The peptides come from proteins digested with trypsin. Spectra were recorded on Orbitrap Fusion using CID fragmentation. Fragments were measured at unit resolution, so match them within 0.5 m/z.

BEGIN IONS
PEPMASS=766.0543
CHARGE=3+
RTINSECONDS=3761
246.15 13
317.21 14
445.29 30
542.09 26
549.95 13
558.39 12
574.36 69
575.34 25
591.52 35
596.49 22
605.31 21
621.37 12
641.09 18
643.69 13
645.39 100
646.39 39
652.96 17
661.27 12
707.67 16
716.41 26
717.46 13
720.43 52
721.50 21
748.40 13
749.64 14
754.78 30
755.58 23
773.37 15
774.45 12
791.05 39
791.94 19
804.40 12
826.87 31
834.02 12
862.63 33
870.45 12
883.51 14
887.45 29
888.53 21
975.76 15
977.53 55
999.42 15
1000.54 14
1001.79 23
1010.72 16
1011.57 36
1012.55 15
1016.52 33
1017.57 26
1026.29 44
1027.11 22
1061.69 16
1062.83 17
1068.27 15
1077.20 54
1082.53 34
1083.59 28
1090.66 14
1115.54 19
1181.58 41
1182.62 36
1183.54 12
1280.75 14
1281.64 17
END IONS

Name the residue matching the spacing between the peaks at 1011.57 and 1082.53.
Here the gap is 70.96, a match for alanine (A) with its residue mass of 71.04.

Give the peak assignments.
y2 +AR 246.15, y3 +A 317.21, y4 +Q 445.29, y5 +E 574.36, y6 +A 645.39, y7 +A 716.41, y8 +G 773.37, y9 +N 887.45, y10 +E 1016.52, y11 +V 1115.54, y11++ 558.39, y13++ +AV 643.69, y14++ +Q 707.67, y19++ 1010.72, b5 621.37, b6 +V 720.43, b7 +Y 883.51, b8 +Q 1011.57, b9 +A 1082.53, b10 +V 1181.58, b10++ 591.52, b11 +V 1280.75, b11++ 641.09, b14++ +ENG 791.05, b15++ +A 826.87, b19++ 1026.29, b20++ +A 1061.69, y9-NH3 870.45, y5 isotope 575.34, y6 isotope 646.39, y7 isotope 717.46, b6 isotope 721.50, y9 isotope 888.53, b8 isotope 1012.55, y10 isotope 1017.57, b9 isotope 1083.59, b10 isotope 1182.62

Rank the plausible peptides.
{"YIESQVYQAVVENGAAEQAAR": "99%"}